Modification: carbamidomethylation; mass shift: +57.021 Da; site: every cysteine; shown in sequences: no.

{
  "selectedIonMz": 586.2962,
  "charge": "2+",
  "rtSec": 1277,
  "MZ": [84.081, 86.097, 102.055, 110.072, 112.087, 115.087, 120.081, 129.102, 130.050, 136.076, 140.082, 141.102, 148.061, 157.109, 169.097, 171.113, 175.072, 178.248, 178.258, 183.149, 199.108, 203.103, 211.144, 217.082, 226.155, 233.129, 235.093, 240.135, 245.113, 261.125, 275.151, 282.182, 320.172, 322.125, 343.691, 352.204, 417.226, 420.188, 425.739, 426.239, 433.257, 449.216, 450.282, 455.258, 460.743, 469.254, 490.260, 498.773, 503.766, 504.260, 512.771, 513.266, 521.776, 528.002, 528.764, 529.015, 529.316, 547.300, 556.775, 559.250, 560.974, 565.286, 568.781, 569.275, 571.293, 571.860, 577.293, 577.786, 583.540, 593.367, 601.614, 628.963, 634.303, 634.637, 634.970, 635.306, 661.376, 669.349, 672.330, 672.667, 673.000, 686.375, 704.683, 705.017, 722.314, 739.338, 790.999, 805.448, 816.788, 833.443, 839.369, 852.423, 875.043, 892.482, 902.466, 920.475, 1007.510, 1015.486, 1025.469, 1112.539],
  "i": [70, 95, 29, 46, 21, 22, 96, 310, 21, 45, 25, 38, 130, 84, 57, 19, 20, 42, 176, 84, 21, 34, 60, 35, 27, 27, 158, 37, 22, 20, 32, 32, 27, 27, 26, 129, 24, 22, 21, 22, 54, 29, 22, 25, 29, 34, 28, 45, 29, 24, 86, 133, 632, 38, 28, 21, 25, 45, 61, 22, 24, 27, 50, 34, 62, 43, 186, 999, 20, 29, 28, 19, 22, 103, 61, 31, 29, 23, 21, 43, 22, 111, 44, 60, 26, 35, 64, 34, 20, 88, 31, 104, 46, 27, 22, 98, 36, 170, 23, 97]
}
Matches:
  RYLNRFSSE [99%]
PTMs: none
Molecular formula: C51H78N16O16
Calculated mass: 1170.5782 Da
Precursor mass error: -0.3 ppm
Matched intensity: 46%
Bonds covered: 8 of 8
Ion assignments: immonium L/I = 86.097 | immonium E = 102.055 | immonium R-NH3 = 112.087 | immonium F = 120.081 | y1-H2O+ = 130.050 | immonium Y = 136.076 | y1+ = 148.061 | internal SS = 175.072 | y2-H2O+ = 217.082 | y2+ = 235.093 | b2+ = 320.172 | y3+ = 322.125 | b5-NH3++ = 343.691 | b5++ = 352.204 | b6-NH3++ = 417.226 | b6++ = 425.739 | b6++ isotope = 426.239 | b3+ = 433.257 | b7-NH3++ = 460.743 | b7++ = 469.254 | b8-H2O++ = 503.766 | b8-NH3++ = 504.260 | b8++ = 512.771 | b4+ = 547.300 | p-H2O++ = 577.293 | p-NH3++ = 577.786 | b5-NH3+ = 686.375 | y6-NH3+ = 722.314 | y6+ = 739.338 | b6-NH3+ = 833.443 | y7+ = 852.423 | b7-NH3+ = 920.475 | b8-NH3+ = 1007.510 | y8+ = 1015.486

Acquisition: The sample was sourced from Homo sapiens. The study examines how ACAD10 and ACAD11 metabolize 4-hydroxy fatty acids and how ACAD10 is internally cleaved during maturation. This dataset contains proteomic analysis of HA-tagged ACAD10 pulled down from HepG2 cells, used to map the internal cleavage site of ACAD10 by searching with trypsin or GluC (semi-specific) digestion settings. Experimental condition: material: cell lysate affinity pull-down; extract: anti-HA pull-down. For digestion, Glu-C was used. How were the spectra acquired? On Orbitrap Fusion Lumos, using HCD.